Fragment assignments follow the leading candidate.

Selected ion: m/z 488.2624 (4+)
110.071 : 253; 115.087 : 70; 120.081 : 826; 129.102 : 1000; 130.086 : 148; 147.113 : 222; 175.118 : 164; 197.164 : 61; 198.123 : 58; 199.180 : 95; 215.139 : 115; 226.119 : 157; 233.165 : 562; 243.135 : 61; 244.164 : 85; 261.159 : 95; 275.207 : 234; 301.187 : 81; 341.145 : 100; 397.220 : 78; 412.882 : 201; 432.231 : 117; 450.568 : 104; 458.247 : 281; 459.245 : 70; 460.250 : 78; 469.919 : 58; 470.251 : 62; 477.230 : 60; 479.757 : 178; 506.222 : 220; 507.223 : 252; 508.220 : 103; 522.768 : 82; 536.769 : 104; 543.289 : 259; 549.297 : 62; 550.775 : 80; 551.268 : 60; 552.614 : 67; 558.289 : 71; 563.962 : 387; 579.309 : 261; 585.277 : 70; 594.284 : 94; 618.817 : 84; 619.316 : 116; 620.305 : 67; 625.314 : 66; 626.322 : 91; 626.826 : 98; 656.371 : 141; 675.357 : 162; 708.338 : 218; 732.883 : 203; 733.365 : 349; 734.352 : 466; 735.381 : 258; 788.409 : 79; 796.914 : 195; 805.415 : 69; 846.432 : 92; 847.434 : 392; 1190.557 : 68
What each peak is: 147.11: y1 | 275.21: y2 | 732.88: y12^2+ | 796.91: y13^2+ | 563.96: y14^3+ | 261.16: b2 | 129.10: y1-H2O | 130.09: y1-NH3 | 470.25: y8-H2O^2+ | 233.17: a2 | 341.15: int PQD | 110.07: H immonium | 120.08: F immonium
Candidate: FLPQDVHRGYFSIDKK 0.90
PTMs: none | Explained intensity: 39% | Protein: Type III restriction protein res subunit (Amuc_1522, B2ULF6) | Residues: 467-482 | Organism: Akkermansia muciniphila | Neutral mass: 1949.020 Da | Residues whose order the peaks leave open: F1-L2, D5-D14

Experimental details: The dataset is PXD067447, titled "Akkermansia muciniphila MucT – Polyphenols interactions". organism=Akkermansia muciniphila ATCC BAA-835. Conditions of this sample: strain: MucT (ATCC BAA-835); material: cells; medium: basal medium; treatment: vehicle control; time: 21 h. Protease: trypsin. Spectra were acquired by HCD fragmentation; the instrument was Orbitrap Exploris 480.